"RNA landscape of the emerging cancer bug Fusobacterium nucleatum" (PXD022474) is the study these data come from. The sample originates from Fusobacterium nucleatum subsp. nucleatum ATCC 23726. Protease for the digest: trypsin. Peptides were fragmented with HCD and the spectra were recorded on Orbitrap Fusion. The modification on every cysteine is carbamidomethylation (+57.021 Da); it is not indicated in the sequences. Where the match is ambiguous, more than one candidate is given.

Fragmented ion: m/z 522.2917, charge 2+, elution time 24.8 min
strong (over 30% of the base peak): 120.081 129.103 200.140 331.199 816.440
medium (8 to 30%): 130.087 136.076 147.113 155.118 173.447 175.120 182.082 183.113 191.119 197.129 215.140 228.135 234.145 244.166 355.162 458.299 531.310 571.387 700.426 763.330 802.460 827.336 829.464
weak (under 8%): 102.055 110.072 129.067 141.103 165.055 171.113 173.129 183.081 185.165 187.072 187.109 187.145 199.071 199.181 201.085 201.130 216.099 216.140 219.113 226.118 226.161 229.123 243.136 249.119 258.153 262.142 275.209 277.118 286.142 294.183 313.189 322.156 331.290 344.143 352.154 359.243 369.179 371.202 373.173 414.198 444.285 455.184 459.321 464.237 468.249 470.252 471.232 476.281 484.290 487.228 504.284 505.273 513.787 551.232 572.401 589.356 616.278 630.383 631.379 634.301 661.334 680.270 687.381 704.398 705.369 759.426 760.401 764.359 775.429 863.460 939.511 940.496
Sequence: NIGEVSIPSK 99%
Modifications: none; Precursor mass error: +2.8 ppm; Explained intensity: 39%; Organism: Fusobacterium nucleatum; Neutral mass: 1042.569 Da; Residues the ladder does not order: N1-I2
What each peak is: 147.113 y_1; 234.145 y_2; 331.199 y_3; 444.285 y_4; 531.310 y_5; 630.383 y_6; 759.426 y_7; 816.440 y_8; 228.135 b_2; 414.198 b_4; 129.103 y_1-H2O; 130.087 y_1-NH3; 313.189 y_3-H2O; 200.140 a_2; 286.142 internal-GEV; 373.173 internal-GEVS; 102.055 immonium E